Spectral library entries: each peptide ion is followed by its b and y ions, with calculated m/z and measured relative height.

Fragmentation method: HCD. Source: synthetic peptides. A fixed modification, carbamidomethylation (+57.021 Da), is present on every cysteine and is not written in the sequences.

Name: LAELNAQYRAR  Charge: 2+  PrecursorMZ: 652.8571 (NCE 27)
175.119 39 y(1)
185.128 35 b(2)
246.156 14 y(2)
314.171 42 b(3)
382.712 8 y(6)++
402.257 3 y(3)
427.255 8 b(4)
439.733 5 y(7)++
496.275 100 y(8)++
541.298 5 b(5)
560.797 20 y(9)++
565.320 6 y(4)
596.315 20 y(10)++
612.335 6 b(6)
693.379 6 y(5)
764.416 9 y(6)
878.459 15 y(7)
991.543 6 y(8)
1059.558 14 b(9)
1120.586 5 y(9)
1130.595 26 b(10)

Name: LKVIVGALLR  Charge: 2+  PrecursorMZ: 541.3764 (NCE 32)
175.119 7 y(1)
242.186 36 b(2)
341.255 28 b(3)
401.287 1 y(3)
454.339 6 b(4)
472.324 3 y(4)
484.834 15 y(9)++
529.346 36 y(5)
553.407 4 b(5)
628.414 46 y(6)
741.498 63 y(7)
840.567 100 y(8)
968.661 1 y(9)

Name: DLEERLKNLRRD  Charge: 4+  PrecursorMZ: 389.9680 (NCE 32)
229.118 2 b(2)
337.191 2 y(5)++
357.556 6 y(8)+++
400.570 31 y(9)+++
401.238 7 y(6)++
443.585 100 y(10)+++
457.780 3 y(7)++
481.279 18 y(11)+++